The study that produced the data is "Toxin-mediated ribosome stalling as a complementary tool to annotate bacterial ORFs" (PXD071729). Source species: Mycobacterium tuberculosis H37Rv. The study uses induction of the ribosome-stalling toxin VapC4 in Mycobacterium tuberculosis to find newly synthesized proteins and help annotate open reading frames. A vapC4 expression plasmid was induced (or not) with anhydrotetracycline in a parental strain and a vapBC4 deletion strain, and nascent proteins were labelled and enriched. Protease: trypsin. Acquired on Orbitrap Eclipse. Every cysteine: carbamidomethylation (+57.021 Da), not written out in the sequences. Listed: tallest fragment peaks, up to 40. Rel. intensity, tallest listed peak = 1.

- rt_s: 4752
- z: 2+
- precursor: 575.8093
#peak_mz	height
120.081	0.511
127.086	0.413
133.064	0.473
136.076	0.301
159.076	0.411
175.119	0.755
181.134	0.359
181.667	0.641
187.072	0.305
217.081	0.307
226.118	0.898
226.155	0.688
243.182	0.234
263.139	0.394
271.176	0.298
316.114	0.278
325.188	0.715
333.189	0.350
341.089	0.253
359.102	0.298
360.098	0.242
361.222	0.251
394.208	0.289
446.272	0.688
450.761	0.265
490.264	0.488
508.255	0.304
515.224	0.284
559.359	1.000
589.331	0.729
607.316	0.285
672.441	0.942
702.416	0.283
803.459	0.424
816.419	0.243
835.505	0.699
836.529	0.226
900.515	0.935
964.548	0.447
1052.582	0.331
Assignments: y1 at 175.119, y3 at 333.189, y4 at 446.272, y5 at 559.359, y6 at 672.441, y7 at 835.505, y8 at 964.548, b2 at 187.072, b3 at 316.114, y5-H2O 2+ at 271.176, a2 at 159.076, Y immonium at 136.076
Candidate sequences:
  GEEYLILSAR - near certain, 99%
Precursor error: +0.9 ppm; Explained intensity: 35%; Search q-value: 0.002; Source protein: Co-chaperonin GroES (groES, P9WPE5); Position in protein: 83-92; Taxon: Mycobacterium tuberculosis; Measured neutral mass: 1149.604 Da; Residues the ladder does not order: G1-E2, S8-A9